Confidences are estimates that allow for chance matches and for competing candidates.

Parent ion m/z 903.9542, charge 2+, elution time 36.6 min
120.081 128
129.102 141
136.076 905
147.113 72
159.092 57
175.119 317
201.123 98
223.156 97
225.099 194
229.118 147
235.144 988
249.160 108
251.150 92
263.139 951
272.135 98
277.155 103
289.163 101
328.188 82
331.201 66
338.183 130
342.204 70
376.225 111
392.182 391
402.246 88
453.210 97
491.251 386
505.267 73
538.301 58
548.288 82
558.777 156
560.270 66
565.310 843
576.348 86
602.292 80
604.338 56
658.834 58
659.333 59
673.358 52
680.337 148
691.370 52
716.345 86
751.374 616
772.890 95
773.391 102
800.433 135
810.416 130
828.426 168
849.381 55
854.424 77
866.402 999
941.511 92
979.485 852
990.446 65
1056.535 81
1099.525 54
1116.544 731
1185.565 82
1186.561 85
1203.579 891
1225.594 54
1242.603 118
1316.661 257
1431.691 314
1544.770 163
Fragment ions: y_1 at 175.12, y_2 at 289.16, y_3 at 402.25, y_4 at 565.31, y_5 at 680.34, y_6 at 751.37, y_7 at 866.40, y_8 at 979.49, y_9 at 1116.54, y_9^2 at 558.78, y_10 at 1203.58, y_10^2 at 602.29, y_11 at 1316.66, y_11^2 at 658.83, y_12 at 1431.69, y_12^2 at 716.35, y_13 at 1544.77, y_13^2 at 772.89, y_14^2 at 854.42, b_2 at 263.14, b_3 at 376.23, b_4 at 491.25, b_5 at 604.34, b_6 at 691.37, b_7 at 828.43, b_8 at 941.51, b_9 at 1056.54, b_11 at 1242.60, y_2-NH3 at 272.14, y_4-NH3 at 548.29, y_7-NH3 at 849.38, y_9-NH3 at 1099.53, y_10-H2O at 1185.57, y_10-NH3 at 1186.56, b_6-H2O at 673.36, b_7-H2O at 810.42, a_2 at 235.14, a_7 at 800.43, int LS at 201.12, int HI-CO at 223.16, int SH at 225.10, int LD at 229.12, int YL-CO at 249.16, int HI at 251.15, int YL at 277.16, int LSH at 338.18, int LDL at 342.20, int YLD at 392.18, int DLSH at 453.21, int YLDL at 505.27, imm(Y) at 136.08, y_11^2 isotope at 659.33, y_13^2 isotope at 773.39
Sequence: VYLDLSHIDADYLNR
P(correct): 99%
Runners-up: nothing close
Elemental formula: C81H123N21O26
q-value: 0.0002
Order not fixed by the main ion series: none

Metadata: The proteins were cleaved with trypsin. For these measurements the instrument was Q Exactive HF and fragmentation was done by HCD.